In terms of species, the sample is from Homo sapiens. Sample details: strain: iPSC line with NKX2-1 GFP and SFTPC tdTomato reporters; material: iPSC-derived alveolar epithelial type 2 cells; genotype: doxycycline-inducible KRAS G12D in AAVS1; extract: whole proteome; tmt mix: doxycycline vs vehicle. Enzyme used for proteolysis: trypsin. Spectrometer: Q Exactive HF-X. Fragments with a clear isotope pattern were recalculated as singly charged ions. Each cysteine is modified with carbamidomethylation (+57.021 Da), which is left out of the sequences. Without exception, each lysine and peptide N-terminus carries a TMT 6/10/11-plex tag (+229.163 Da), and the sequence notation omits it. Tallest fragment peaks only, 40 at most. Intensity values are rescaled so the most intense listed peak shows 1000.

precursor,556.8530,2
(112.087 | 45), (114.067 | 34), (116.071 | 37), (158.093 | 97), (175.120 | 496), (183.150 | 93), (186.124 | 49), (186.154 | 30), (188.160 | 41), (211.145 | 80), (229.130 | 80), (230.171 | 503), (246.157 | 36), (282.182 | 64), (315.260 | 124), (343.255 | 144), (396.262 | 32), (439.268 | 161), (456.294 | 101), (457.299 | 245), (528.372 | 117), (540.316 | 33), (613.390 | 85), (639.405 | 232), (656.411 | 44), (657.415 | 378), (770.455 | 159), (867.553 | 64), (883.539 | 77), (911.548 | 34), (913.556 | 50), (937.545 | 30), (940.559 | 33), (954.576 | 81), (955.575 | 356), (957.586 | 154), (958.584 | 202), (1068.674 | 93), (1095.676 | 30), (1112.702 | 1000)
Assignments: 1112.702 precursor | 230.171 cleaved tag | 175.120 y1 | 657.415 b4 | 457.299 b2 | 639.405 b4-H2O | 439.268 y4-NH3 | 770.455 y7 | 343.255 b1 | 315.260 a1 | 528.372 a3 | 456.294 y4 | 158.093 y1-NH3 | 183.150 int. PL-CO | 229.130 y2-NH3 | 211.145 int. PL | 867.553 b6 | 282.182 int. PLA | 112.087 imm. R-NH3 | 656.411 y6 | 246.157 y2 | 540.316 y5-NH3
Peptide call: LNVTPLAR
ID confidence: very likely
Close rivals: n/a
Theoretical neutral mass: 1111.6916 Da
Mass error: -0.2 ppm
Share of listed intensity explained: 75%
Backbone bonds with an ion: 5 of 7
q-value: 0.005
From protein: Acetyl-CoA acetyltransferase, mitochondrial (ACAT1, P24752)
Taxon: Homo sapiens